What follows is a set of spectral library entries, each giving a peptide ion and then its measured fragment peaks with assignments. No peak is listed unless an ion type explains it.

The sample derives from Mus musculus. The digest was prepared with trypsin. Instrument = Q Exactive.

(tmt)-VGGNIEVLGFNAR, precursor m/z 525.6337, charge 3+
102.055 24 imm. E
112.087 4 imm. R-NH3
120.081 27 imm. F
158.093 7 y1-NH3
175.119 17 y1
230.171 21 cleaved tag
319.140 5 GFN internal
329.238 7 b1
343.174 7 y3-NH3
360.199 6 y3
386.260 5 b2
443.280 9 b3
507.268 15 y4
547.264 4 y5-NH3
557.324 100 b4
564.289 98 y5
642.416 15 a5
660.345 4 y6-NH3
670.408 43 b5
677.372 52 y6
771.456 8 a6
776.438 32 y7
799.452 77 b6
898.519 20 b7
905.484 9 y8
Confidence in the match: 99%

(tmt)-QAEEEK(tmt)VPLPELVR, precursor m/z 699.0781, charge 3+
175.119 68 y1
230.170 100 cleaved tag
358.228 23 b1
387.272 34 y3
558.309 18 b3
587.329 70 b6^2
613.368 24 y5
636.863 86 b7^2
640.419 19 y9^2
693.078 24 precursor-H2O^3
741.932 72 b9^2
823.503 85 y7
854.980 51 b11^2
869.497 32 y13^2
Confidence in the match: 99%